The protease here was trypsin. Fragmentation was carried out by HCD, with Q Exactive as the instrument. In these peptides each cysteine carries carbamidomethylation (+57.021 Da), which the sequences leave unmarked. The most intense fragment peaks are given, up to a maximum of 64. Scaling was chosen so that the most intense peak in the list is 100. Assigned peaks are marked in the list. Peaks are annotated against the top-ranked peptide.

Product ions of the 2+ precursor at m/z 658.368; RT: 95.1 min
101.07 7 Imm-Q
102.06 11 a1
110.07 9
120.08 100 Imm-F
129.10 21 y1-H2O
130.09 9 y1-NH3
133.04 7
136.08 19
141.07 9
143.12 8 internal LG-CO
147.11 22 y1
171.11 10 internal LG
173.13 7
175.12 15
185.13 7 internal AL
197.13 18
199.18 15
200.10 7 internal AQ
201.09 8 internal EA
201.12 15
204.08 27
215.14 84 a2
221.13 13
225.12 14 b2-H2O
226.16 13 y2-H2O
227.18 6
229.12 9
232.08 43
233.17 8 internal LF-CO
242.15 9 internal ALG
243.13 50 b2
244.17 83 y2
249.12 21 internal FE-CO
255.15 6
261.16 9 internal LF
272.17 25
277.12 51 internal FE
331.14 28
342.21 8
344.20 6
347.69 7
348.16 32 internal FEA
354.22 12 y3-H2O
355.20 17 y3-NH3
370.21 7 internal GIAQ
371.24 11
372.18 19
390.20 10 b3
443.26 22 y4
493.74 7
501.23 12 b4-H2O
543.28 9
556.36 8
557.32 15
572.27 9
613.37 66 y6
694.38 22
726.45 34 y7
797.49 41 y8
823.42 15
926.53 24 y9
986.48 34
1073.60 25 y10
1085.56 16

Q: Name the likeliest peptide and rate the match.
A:
1. ELFEALGIAQPK - 0.99

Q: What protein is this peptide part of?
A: 26S proteasome regulatory subunit 8 (PSMC5, P62195, Homo sapiens), residues 173 to 184; the same sequence is also encoded elsewhere (other genes: 1).

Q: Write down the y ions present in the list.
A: y1, y2, y4, y6, y7, y8, y9 and y10.

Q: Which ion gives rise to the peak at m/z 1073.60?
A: m/z 1073.60 is identified as y10, representing the last 10 residues (FEALGIAQPK), charge 1+.

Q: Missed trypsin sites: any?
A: None present.